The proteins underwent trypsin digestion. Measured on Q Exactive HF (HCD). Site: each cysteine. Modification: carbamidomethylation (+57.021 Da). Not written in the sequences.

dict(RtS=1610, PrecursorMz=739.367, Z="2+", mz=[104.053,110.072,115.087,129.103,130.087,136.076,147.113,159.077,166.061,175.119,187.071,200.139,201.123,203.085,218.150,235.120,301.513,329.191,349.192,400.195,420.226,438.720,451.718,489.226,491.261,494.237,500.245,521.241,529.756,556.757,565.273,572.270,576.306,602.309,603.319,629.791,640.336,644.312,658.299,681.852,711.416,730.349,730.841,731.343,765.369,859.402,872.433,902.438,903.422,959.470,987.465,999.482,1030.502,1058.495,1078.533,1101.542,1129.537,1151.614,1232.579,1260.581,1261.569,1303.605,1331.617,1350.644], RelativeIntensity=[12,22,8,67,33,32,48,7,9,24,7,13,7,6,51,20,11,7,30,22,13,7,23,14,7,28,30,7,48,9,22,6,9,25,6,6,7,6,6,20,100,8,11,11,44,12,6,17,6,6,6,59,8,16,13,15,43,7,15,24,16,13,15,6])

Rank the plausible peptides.
DAGRPFSQQAAMAK, probability 0.99

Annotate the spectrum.
129.103: y1-H2O
218.150: y2
529.756: b10²⁺
147.113: y1
1129.537: b11
130.087: y1-NH3
349.192: y3
494.237: b9²⁺
1260.581: b12
400.195: b4
565.273: b11²⁺
681.852: y13²⁺
1058.495: b10
1232.579: a12
1101.542: a11
1331.617: b13
420.226: y4
1078.533: y10
200.139: y2-H2O
859.402: b8
104.053: immonium M
731.343: b7
730.841: precursor-NH3²⁺
556.757: b11-NH3²⁺
730.349: precursor-H2O²⁺
1030.502: a10
201.123: y2-NH3
187.071: b2
159.077: a2
491.261: y5
521.241: b10-NH3²⁺
987.465: b9
203.085: int(AM)
644.312: b6
959.470: a9

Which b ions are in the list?
b2, b4, b6, b7, b8, b9, b10, b11, b12 and b13.

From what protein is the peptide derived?
Acyl-CoA dehydrogenase family protein (OGH68_05850, A0ABY6I230), residues 314 to 327.

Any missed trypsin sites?
None present.